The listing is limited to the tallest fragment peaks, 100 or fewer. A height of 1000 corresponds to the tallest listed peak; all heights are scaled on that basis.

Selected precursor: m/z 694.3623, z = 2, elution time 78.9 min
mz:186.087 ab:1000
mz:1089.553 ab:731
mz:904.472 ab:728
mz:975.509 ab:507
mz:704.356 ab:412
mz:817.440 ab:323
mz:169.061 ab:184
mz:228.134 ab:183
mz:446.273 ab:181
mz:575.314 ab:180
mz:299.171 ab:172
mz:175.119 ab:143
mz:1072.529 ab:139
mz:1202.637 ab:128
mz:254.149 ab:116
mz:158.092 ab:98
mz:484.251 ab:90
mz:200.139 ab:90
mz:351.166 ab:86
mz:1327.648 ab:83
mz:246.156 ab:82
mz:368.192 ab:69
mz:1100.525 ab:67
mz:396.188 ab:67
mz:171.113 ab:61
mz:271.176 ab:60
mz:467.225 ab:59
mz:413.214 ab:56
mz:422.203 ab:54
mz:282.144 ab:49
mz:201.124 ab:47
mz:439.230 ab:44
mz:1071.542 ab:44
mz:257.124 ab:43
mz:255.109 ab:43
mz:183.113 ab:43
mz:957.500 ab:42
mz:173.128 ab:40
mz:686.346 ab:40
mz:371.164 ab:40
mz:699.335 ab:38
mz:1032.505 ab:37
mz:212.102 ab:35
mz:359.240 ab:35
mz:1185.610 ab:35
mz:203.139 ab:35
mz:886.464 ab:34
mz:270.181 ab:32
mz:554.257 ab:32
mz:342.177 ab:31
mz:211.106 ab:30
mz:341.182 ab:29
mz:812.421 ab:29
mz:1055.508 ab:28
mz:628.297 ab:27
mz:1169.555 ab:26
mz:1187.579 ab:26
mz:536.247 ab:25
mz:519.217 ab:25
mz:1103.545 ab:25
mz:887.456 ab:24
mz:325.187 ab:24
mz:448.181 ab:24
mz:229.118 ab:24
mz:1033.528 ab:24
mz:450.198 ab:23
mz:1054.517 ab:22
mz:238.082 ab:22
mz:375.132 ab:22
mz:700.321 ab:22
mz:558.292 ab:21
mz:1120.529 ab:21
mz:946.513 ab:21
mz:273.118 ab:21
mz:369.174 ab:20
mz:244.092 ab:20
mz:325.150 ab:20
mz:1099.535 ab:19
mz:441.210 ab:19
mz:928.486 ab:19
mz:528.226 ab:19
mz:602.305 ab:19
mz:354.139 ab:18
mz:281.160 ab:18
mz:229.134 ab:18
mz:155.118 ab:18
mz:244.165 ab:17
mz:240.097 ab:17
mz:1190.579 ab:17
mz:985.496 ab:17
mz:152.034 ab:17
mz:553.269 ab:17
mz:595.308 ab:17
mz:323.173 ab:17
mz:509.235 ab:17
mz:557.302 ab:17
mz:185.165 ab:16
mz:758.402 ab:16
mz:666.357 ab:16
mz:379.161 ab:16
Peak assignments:
- y1, 175.119
- y2, 246.156
- y3, 359.240
- y4, 446.273
- y5, 575.314
- y6, 704.356
- y7, 817.440
- y8, 904.472
- y9, 975.509
- y10, 1089.553
- y11, 1202.637
- b2, 186.087
- b3, 299.171
- b4, 413.214
- b5, 484.251
- y5-H2O, 557.302
- y5-NH3, 558.292
- y6-H2O, 686.346
- y8-H2O, 886.464
- y9-H2O, 957.500
- y10-H2O, 1071.542
- y10-NH3, 1072.529
- y11-NH3, 1185.610
- b2-NH3, 169.061
- b3-H2O, 281.160
- b3-NH3, 282.144
- b4-NH3, 396.188
- b5-NH3, 467.225
- b6-H2O, 553.269
- b6-NH3, 554.257
- b7-H2O, 666.357
- a2, 158.092
- a3, 271.176
- internal-SI-CO, 173.128
- internal-SI-H2O, 183.113
- internal-NI-CO, 200.139
- internal-SI, 201.124
- internal-NI, 228.134
- internal-NAS-H2O, 255.109
- internal-NAS, 273.118
- internal-NIN, 342.177
Assignment: ANINASIEESIAR (0.99)
Modifications: none
Error: -0.2 ppm
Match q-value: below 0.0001
Source protein: hydroxymethylglutaryl-CoA lyase (mvaB, Q5LPR1)
Measured neutral mass: 1386.710 Da
Stretches of unproven order: A1-N2
Likely also present: GLVEAC[Carbamidomethyl]KGIDGSLA, charge 2, m/z 695.35; its peaks: b2 171.113, y2 203.139, b3 270.181, b9 928.486, y11 1120.529, b12 1187.579

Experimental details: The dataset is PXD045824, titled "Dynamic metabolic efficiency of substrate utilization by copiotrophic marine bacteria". Species listed for the study: Alteromonas macleodii and Ruegeria pomeroyi DSS-3. Sample details: strain: DSS-3; material: cells; medium: acetate. Digestion: trypsin. Acquisition was done on Orbitrap Fusion.